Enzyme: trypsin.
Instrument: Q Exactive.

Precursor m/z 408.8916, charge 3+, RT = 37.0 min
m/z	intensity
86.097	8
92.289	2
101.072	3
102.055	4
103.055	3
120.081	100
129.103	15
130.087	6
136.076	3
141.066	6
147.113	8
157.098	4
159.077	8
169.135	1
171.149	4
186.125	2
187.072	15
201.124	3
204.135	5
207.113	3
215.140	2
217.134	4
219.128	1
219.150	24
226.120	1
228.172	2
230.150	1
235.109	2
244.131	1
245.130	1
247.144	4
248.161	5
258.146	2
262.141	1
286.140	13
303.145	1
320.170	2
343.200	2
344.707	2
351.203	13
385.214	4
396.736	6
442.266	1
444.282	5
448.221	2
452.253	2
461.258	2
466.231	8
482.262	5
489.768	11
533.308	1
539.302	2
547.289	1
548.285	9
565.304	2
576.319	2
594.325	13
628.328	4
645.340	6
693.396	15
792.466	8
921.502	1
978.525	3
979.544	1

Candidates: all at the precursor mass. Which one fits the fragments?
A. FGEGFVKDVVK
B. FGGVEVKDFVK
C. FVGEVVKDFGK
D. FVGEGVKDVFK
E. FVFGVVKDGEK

Result: C, FVGEVVKDFGK.

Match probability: 0.99
Peak identities:
m/z 102.055: imm(E)
m/z 120.081: imm(F)
m/z 129.103: y_1-H2O+
m/z 130.087: y_1-NH3+
m/z 147.113: y_1+
m/z 157.098: internal-VG
m/z 159.077: internal-GE-CO
m/z 186.125: y_2-H2O+
m/z 187.072: internal-GE
m/z 204.135: y_2+
m/z 219.150: a_2+
m/z 228.172: internal-VK
m/z 244.131: internal-KD
m/z 247.144: b_2+
m/z 286.140: internal-VGE
m/z 343.200: internal-VKD
m/z 351.203: y_3+
m/z 396.736: y_7++
m/z 442.266: internal-VVKD
m/z 448.221: y_4-H2O+
m/z 452.253: y_8-H2O++
m/z 461.258: y_8++
m/z 466.231: y_4+
m/z 489.768: y_9++
m/z 539.302: y_10++
m/z 576.319: y_5-H2O+
m/z 594.325: y_5+
m/z 693.396: y_6+
m/z 792.466: y_7+
m/z 921.502: y_8+
m/z 978.525: y_9+